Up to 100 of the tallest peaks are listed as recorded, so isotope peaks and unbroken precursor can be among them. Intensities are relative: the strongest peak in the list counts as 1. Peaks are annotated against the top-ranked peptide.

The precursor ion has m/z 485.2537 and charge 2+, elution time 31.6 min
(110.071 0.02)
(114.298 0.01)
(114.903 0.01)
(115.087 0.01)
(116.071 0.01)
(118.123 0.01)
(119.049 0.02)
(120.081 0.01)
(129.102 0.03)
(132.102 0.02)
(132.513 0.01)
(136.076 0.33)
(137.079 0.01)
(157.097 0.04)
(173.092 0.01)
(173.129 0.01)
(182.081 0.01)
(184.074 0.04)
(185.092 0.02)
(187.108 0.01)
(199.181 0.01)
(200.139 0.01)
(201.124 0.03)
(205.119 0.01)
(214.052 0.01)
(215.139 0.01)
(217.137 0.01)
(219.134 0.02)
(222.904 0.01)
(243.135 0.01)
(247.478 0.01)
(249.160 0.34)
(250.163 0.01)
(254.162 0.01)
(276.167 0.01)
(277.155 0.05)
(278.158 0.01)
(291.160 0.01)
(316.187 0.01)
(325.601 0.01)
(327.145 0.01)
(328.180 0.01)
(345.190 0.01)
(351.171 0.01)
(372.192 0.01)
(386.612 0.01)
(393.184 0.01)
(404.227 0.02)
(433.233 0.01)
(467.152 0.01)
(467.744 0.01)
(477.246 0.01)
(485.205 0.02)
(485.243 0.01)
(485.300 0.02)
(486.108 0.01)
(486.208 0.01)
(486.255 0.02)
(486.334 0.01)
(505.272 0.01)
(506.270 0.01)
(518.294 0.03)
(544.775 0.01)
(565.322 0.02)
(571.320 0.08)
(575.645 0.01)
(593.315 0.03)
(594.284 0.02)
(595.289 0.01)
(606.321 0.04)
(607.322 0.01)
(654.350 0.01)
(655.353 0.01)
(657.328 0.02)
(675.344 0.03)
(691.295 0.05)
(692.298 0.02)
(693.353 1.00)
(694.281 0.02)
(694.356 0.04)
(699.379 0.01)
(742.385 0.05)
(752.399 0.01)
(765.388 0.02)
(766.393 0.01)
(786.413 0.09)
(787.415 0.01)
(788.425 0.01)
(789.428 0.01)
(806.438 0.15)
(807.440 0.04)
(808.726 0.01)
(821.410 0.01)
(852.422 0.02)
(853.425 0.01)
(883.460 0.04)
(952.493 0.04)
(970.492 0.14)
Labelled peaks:
136.076  Y immonium
137.079  Y immonium iso1
173.129  int(LS-28)
187.108  y2-18
201.124  int(LS)
205.119  y2
249.160  a2
250.163  a2 iso1
277.155  b2
278.158  b2 iso1
345.190  int(STR)
505.272  y5
606.321  y6
607.322  y6 iso1
675.344  y7-18
693.353  y7
694.356  y7 iso1
765.388  b7
766.393  b7 iso1
788.425  y8-18
789.428  y8-18 iso1
806.438  y8
807.440  y8 iso1
852.422  b8
853.425  b8 iso1
Matches:
1. YLSTRGSSV: very high, 99%
Chemical formula: C41H68N12O15
Precursor mass error: +0.1 ppm
Matched intensity: 63%
Bonds covered: 6 of 8
Taxon: Homo sapiens
Order taken from the database: R5-S7

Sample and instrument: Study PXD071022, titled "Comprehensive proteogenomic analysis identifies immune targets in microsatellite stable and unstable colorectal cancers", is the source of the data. The analysed material came from Homo sapiens. Sample conditions: material: primary tumor tissue (colon); clinical group: colorectal adenocarcinoma; extract: HLA class I peptides (W6/32 immunoprecipitation). There was no protease digestion in this experiment. Data acquired on Orbitrap Ascend.